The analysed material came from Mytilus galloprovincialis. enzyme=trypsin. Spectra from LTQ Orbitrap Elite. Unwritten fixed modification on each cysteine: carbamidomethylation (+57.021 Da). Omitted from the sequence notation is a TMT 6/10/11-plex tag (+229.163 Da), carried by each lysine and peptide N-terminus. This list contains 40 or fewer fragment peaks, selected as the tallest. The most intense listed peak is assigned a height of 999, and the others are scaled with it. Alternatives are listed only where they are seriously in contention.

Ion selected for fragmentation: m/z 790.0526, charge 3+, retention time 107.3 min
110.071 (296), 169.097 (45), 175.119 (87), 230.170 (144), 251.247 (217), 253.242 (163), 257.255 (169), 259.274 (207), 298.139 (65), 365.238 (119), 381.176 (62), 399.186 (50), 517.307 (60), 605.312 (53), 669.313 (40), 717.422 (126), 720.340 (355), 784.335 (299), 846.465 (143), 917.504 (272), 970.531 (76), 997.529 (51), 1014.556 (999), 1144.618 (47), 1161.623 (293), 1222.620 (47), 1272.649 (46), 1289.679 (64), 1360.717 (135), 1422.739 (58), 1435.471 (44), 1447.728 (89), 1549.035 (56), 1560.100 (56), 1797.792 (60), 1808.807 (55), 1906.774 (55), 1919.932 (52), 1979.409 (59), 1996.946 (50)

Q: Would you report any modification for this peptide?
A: Yes. Modification(s): oxidation on M2.

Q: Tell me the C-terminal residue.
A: R, arginine.

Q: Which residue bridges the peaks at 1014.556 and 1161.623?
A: The spacing comes out at 147.067. That corresponds to phenylalanine (F), residue mass 147.068.

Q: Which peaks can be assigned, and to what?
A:
- imm H, 110.071
- internal-PA, 169.097
- y1, 175.119
- whole tag, 230.170
- internal-PAE, 298.139
- a1, 365.238
- internal-PAET, 399.186
- y4, 517.307
- b3-CH4SO, 605.312
- b3, 669.313
- y6, 717.422
- b4-CH4SO, 720.340
- b4, 784.335
- y7, 846.465
- y8, 917.504
- y9-NH3, 997.529
- y9, 1014.556
- y10, 1161.623
- y11-NH3, 1272.649
- y11, 1289.679
- y12, 1360.717

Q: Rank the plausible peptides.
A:
  YM(+15.99)EDHSAQFPAETVQTLR, 99%

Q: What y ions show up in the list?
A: y1, y4, y6, y7, y8, y9, y10, y11 and y12.